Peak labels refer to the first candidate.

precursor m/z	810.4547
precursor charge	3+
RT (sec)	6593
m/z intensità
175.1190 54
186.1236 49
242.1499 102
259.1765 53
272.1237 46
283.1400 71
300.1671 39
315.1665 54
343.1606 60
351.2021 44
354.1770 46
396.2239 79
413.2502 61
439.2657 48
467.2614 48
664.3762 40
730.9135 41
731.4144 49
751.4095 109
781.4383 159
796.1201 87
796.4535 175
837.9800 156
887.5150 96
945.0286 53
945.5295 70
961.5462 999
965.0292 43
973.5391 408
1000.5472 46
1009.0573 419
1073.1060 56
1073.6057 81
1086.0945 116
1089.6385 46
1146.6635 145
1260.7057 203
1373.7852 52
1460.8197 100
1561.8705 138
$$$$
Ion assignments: y1 +R at 175.1190 | y6 at 664.3762 | y7 +S at 751.4095 | y9 +PI at 961.5462 | y10 +K at 1089.6385 | y11 +G at 1146.6635 | y12 +N at 1260.7057 | y13 +L at 1373.7852 | y14 +S at 1460.8197 | y14++ at 730.9135 | y15 +T at 1561.8705 | y15++ at 781.4383 | y16++ +I at 837.9800 | y17++ +V at 887.5150 | y18++ +D at 945.0286 | y19++ +G at 973.5391 | y20++ +A at 1009.0573 | b3 +AGI at 242.1499 | b4 +K[+43.0058] at 413.2502 | b20++ at 1000.5472 | y19-NH3++ at 965.0292 | y21-NH3++ at 1086.0945 | b4-NH3 at 396.2239 | b5-NH3 at 467.2614 | internal GK at 186.1236 | internal GDV at 272.1237 | internal K[+43.0058]AG at 300.1671 | internal SLN at 315.1665 | internal AGDV at 343.1606 | y14++ 13C at 731.4144 | y18++ 13C at 945.5295
Call: AGIK[+43.0058]AGDVITSLNGKPISSFAALR
Reliability: 90%
Not ruled out: none in contention
Elemental formula: C107H181N31O33
Error: -0.6 ppm
Intensity explained: 86%
Precursor neutral mass: 2428.342 Da
Order not fixed by the main ion series: A1-I3, P16-I17, S19-F20, A21-L23

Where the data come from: The protein sample was treated with trypsin for digestion. MS instrument: Q Exactive HF | fragmentation: HCD.